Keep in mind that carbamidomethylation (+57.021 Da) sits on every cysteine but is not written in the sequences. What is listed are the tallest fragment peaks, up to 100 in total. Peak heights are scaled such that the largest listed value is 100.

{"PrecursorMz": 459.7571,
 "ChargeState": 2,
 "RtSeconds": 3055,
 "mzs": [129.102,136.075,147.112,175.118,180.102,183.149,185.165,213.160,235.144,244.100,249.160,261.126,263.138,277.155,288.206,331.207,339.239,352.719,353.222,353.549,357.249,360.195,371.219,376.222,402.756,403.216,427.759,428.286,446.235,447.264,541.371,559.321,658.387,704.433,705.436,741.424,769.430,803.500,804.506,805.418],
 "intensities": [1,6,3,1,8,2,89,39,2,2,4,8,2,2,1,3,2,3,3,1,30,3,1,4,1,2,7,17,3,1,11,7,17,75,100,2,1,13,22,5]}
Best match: IM[+15.9949]VLDGVR (90%)
Molecular formula: C39H71N11O12S | Theoretical neutral mass: 917.5004 Da | Precursor error: -0.9 ppm | Intensity explained: 12% | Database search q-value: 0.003 | Order not fixed by the main ion series: G6-V7
Annotated peaks: 175.118: y1, 261.126: b2, 331.207: y3, 360.195: b3, 371.219: y7-64^2+, 403.216: y7^2+, 427.759: prec-64^2+, 446.235: y4, 559.321: y5, 658.387: y6, 741.424: y7-64, 805.418: y7
Probably mixed in: IVYIAPLK (2+), giving 147.112: y1, 213.160: b2, 357.249: y3, 376.222: b3, 428.286: y4, 541.371: y5, 704.433: y6, 803.500: y7

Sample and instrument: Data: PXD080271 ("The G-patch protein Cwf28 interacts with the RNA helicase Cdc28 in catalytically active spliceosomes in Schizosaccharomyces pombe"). In terms of species, the sample is from Schizosaccharomyces pombe. Sample conditions: strain: h- cwf28-TAP::KanMX4; genotype: Cwf28 C-terminally TAP-tagged; material: tandem affinity purification eluate from cells; treatment: bait: Cwf28-TAP; medium: YE + 5S, 32 °C; extract: tandem affinity purification, tryptic digest. enzyme=trypsin. The instrument was LTQ Orbitrap Elite, and the fragmentation method was HCD.